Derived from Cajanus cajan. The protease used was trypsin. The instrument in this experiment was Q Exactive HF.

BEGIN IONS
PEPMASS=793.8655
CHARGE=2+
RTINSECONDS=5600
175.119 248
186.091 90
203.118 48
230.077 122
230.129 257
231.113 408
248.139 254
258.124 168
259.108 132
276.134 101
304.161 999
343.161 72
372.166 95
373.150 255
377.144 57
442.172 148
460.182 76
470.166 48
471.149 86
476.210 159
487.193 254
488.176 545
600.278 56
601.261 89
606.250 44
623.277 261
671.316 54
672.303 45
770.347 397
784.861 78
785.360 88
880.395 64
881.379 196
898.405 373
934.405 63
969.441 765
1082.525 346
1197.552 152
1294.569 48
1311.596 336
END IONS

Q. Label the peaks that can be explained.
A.
ion	m/z
y1 +R	175.119
y2 +E	304.161
y4 +GD	476.210
y5 +F	623.277
y6 +F	770.347
y7 +Q	898.405
y8 +A	969.441
y9 +L	1082.525
y10 +D	1197.552
y11 +N	1311.596
b2 +QF	276.134
y5-NH3	606.250
y7-H2O	880.395
y7-NH3	881.379
y11-NH3	1294.569
b2-H2O	258.124
b2-NH3	259.108
b3-H2O	372.166
b3-NH3	373.150
b4-H2O	487.193
b4-NH3	488.176
b5-H2O	600.278
b5-NH3	601.261
b6-H2O	671.316
b6-NH3	672.303
a2	248.139
parent-H2O++	784.861
ND internal	230.077
NDL internal	343.161
FND internal	377.144
parent-H2O++ isotope	785.360

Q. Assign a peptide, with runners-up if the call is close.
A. QFNDLAQFFGDER
Confidence: 0.99

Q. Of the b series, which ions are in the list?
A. b2.

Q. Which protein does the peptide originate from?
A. Uncharacterized protein (KK1_048449, A0A151QM25), residues 22 to 34.